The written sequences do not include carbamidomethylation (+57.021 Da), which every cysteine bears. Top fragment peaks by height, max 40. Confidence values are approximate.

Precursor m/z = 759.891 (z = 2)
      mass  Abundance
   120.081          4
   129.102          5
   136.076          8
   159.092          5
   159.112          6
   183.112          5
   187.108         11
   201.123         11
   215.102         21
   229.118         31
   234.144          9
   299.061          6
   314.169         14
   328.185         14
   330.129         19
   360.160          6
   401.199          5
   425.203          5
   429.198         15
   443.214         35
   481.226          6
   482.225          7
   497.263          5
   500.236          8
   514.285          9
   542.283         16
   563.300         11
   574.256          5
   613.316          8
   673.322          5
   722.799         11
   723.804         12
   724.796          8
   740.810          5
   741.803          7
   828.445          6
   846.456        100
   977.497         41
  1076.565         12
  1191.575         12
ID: LDVDVMPSVSEISK
Estimated confidence: 99%
Runners-up: -
Mods: none
Theoretical neutral mass: 1517.7647 Da
Bond coverage: 7 of 13
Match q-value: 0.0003
Ions assigned: y1-H2O (129.102); internal SV-CO (159.112); internal SV (187.108); a2 (201.123); internal DV (215.102); b2 (229.118); y2 (234.144); internal VDV (314.169); b3 (328.185); internal DVD (330.129); b4-H2O (425.203); internal DVDV (429.198); b4 (443.214); internal PSVSE (500.236); a5 (514.285); b5 (542.283); y5 (563.300); internal PSVSEI (613.316); b6 (673.322); y8-H2O (828.445); y8 (846.456); y9 (977.497); y10 (1076.565)

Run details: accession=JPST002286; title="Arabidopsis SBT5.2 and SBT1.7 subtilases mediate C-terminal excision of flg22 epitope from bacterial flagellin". The sample: organism: Arabidopsis thaliana; strain: Columbia; material: native 2D gel piece of submerged culture medium; genotype: wild type; medium: B5 liquid medium with 1% sucrose; extract: in-gel Lys-C/trypsin digest; in-gel activity: highest active spot. The protease here was trypsin. Instrument: Q Exactive (fragmentation by HCD).